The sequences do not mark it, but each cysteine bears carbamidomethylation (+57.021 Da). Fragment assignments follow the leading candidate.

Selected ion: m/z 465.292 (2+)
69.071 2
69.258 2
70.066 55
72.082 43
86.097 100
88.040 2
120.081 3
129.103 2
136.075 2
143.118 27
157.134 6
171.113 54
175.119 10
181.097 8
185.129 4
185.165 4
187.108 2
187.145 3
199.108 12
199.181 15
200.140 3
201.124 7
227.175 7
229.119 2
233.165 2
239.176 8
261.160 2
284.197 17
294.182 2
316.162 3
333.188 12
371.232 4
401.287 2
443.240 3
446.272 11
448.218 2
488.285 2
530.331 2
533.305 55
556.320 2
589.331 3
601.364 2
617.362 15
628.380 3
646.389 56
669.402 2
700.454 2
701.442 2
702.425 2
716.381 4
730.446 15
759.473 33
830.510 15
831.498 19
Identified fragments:
mz,ion
175.119,y1 +R
333.188,y3 +GT
446.272,y4 +L
533.305,y5 +S
646.389,y6 +L
759.473,y7 +I
830.510,y8 +A
171.113,b2 +VA
284.197,b3 +I
316.162,y3-NH3
628.380,y6-H2O
371.232,y7-H2O^2
143.118,a2
157.134,internal AI-CO
185.129,internal AI
199.181,internal IL-CO
201.124,internal LS
227.175,internal IL
72.082,imm. V
86.097,imm. L/I
Putative peptide: VAILSLGTR
Assignment confidence: fair, 75%
Also possible: VALLSLGTR (speculative, 20%)

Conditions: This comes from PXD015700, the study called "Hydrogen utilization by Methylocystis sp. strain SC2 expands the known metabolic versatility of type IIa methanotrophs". The analysed material came from Methylocystis hydrogenophila. Sample details: strain: SC2; material: cells. Digestion enzyme: trypsin. MS/MS acquired on Q Exactive.